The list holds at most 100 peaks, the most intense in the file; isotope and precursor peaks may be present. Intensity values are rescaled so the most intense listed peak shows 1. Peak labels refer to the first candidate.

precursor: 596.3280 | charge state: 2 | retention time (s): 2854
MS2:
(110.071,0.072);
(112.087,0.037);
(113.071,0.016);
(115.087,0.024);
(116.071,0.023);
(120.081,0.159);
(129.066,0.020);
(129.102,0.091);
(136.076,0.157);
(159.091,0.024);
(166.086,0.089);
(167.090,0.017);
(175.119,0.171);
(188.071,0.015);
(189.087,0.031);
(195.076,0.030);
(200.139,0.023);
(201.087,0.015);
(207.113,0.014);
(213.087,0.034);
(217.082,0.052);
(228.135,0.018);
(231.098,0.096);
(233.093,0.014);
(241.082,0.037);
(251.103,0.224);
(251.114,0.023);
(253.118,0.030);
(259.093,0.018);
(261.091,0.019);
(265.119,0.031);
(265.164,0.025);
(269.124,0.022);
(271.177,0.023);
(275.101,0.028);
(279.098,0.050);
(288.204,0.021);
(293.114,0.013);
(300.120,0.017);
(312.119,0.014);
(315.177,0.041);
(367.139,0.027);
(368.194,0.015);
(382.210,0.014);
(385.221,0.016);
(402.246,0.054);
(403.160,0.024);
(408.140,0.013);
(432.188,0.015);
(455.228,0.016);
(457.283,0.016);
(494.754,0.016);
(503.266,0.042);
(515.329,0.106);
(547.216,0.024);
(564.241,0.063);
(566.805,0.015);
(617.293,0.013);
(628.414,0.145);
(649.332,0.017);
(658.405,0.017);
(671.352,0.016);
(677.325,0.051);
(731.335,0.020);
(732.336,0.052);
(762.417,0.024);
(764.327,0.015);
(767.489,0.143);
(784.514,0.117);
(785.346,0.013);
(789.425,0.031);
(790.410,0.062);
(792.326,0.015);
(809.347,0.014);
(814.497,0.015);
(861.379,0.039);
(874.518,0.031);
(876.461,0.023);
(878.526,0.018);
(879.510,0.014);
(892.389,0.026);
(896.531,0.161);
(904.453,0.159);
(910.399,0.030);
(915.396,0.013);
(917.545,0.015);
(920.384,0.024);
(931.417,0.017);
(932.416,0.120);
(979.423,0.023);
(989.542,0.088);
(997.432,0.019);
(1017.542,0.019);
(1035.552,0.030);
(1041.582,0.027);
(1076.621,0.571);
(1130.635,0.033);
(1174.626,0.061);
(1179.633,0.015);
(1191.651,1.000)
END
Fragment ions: {"112.09": "imm(R-NH3)", "136.08": "imm(Y)", "175.12": "y1", "200.14": "int. IN-CO", "228.14": "int. IN", "251.10": "a2", "265.12": "int. YE-CO", "271.18": "y2-NH3", "275.10": "int. YE-H2O", "279.10": "b2", "288.20": "y2", "293.11": "int. YE", "385.22": "y3-NH3", "402.25": "y3", "408.14": "b3", "457.28": "y7(2+)", "515.33": "y4", "547.22": "b4-NH3", "564.24": "b4", "628.41": "y5", "649.33": "a5", "677.33": "b5", "762.42": "a6", "767.49": "y6-NH3", "784.51": "y6", "790.41": "b6", "876.46": "a7", "896.53": "y7-NH3", "904.45": "b7", "989.54": "a8", "1017.54": "b8", "1076.62": "y8", "1191.65": "parent"}
Sequence: DYERIINLR, very strong
Chemical formula: C52H86N16O16
Mass error: +0.6 ppm
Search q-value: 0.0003
Source protein: Aldehyde dehydrogenase family 3 member A2 (ALDH3A2, P51648)
Measured neutral mass: 1190.641 Da
Order not fixed by the main ion series: none

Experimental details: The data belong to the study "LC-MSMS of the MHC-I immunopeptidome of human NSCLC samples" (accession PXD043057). The sample was taken from Homo sapiens. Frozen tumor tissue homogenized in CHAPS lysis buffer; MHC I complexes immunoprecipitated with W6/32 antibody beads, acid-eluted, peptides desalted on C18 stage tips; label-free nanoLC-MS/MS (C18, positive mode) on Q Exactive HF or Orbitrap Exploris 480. Protease treatment was omitted before the peptides were measured.